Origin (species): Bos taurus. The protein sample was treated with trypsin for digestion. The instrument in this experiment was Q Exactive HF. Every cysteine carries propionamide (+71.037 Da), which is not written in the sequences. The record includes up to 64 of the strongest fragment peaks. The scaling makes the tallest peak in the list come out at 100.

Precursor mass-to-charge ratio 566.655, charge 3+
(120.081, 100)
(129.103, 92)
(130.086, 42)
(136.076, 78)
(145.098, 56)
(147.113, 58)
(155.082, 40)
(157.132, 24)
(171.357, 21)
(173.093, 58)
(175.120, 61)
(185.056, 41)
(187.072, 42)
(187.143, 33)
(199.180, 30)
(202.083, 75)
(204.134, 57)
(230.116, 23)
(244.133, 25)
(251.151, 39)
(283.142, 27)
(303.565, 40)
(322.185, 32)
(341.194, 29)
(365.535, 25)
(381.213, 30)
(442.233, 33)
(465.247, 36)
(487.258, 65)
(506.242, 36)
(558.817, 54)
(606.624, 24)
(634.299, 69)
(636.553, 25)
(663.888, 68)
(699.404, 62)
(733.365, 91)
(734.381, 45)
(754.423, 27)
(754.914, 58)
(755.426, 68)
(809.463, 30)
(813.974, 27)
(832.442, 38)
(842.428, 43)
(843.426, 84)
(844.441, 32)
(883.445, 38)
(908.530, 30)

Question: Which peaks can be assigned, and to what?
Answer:
147.11 → y1 +K
204.13 → y2 +G
341.19 → y3 +H
809.46 → y7
908.53 → y8 +V
663.89 → y12 2+
699.40 → y13 2+ +A
173.09 → b2 +AT
558.82 → b11 2+
129.10 → y1-H2O
130.09 → y1-NH3
754.91 → y14-NH3 2+
155.08 → b2-H2O
283.14 → b3-H2O
145.10 → a2

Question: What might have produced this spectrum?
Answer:
1. ATQAPLHAVVQQLHGK - very high